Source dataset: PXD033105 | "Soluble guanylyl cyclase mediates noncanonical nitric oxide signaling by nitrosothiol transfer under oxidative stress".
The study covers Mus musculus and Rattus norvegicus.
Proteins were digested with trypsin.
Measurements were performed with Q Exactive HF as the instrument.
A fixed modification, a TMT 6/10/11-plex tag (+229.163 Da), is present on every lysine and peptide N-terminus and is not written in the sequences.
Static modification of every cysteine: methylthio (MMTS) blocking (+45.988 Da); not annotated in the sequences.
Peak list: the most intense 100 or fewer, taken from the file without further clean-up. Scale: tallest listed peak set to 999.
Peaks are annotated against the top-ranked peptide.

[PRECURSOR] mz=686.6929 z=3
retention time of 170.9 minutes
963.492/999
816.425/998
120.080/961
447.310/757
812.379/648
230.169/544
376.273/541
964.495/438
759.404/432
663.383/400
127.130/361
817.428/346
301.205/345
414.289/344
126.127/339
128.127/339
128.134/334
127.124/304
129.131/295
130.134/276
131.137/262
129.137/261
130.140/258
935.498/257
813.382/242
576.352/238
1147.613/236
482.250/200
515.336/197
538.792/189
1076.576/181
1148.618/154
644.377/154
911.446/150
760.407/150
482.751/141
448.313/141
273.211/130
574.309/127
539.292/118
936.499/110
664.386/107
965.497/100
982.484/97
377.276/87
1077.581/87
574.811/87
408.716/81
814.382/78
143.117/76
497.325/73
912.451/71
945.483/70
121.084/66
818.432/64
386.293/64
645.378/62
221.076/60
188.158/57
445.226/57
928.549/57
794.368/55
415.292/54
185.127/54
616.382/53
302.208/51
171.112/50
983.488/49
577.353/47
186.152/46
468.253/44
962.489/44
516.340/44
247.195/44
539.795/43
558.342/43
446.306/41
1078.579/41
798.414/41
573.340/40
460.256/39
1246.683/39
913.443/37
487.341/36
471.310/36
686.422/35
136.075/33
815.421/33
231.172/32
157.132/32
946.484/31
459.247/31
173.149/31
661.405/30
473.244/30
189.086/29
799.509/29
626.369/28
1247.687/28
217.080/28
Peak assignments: Imm-F at 120.080; Imm-F 13C at 121.084; tag reporter at 126.127; tag reporter at 127.124; tag reporter at 127.130; tag reporter at 128.127; tag reporter at 128.134; tag reporter at 129.131; tag reporter at 129.137; tag reporter at 130.134; tag reporter at 130.140; tag reporter at 131.137; int. AV-CO at 143.117; int. LA-CO at 157.132; int. AV at 171.112; int. LA at 185.127; int. SE-CO at 189.086; int. SE at 217.080; tag ion at 230.169; tag ion 13C at 231.172; a1 at 273.211; b1 at 301.205; b1 13C at 302.208; y1 at 376.273; y1 13C at 377.276; a2 at 386.293; b2 at 414.289; b2 13C at 415.292; y2 at 447.310; y2 13C at 448.313; a3 at 487.341; b3-H2O at 497.325; b3 at 515.336; b3 13C at 516.340; y3-H2O at 558.342; y3 at 576.352; y3 13C at 577.353; a4 at 616.382; b4-H2O at 626.369; b4 at 644.377; b4 13C at 645.378; y4 at 663.383; y4 13C at 664.386; b5 at 759.404; b5 13C at 760.407; y5-H2O at 794.368; b6-H2O at 798.414; y5 at 812.379; y5 13C at 813.382; y5 13C2 at 814.382; b6 at 816.425; b6 13C at 817.428; b6 13C2 at 818.432; y6 at 911.446; y6 13C at 912.451; a7 at 935.498; a7 13C at 936.499; b7-H2O at 945.483; b7-H2O 13C at 946.484; b7 at 963.492; b7 13C at 964.495; b7 13C2 at 965.497; y7 at 982.484; y7 13C at 983.488; b8 at 1076.576; b8 13C at 1077.581; b8 13C2 at 1078.579; b9 at 1147.613; b9 13C at 1148.618; b10 at 1246.683; b10 13C at 1247.687
Proposed peptide: ALTEDGFLAVCSEAK
ID confidence: firm, 99%
Formula: C84[13C]8H150N18[15N]2O28S2
Theoretical neutral mass: 2057.0579 Da
Precursor error: -0.5 ppm
Explained intensity: 89%
Cleavages seen: 14 of 14
From protein: Asparagine synthetase [glutamine-hydrolyzing] (Asns, P49088)
Location: 148-162
Species: Rattus norvegicus
Residues the ladder does not order: none